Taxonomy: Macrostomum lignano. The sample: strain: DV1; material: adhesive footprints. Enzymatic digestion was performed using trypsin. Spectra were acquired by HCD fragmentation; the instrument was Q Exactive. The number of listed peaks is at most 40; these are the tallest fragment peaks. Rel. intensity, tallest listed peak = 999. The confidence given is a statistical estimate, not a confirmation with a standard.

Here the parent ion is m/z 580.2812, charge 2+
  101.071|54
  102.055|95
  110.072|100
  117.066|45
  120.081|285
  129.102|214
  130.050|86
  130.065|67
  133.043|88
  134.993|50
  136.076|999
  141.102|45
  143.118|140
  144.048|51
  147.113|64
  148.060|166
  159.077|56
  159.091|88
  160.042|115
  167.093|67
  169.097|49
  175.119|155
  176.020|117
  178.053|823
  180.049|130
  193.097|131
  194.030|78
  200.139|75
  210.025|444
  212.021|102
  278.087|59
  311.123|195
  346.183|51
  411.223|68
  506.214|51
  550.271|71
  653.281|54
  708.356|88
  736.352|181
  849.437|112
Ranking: {"(cam)-LANHGWIYE": "less likely", "LANH(cam)GWIYE": "less likely"}
Same sequence; the site is what is uncertain.
Precursor neutral mass: 1158.548 Da
Ion assignments under the best match: {"136.076": "Y immonium", "311.123": "y2", "736.352": "b6", "148.060": "y1", "143.118": "a1", "849.437": "b7", "110.072": "H immonium", "102.055": "E immonium", "159.091": "W immonium", "708.356": "a6", "130.050": "y1-H2O", "550.271": "b5"}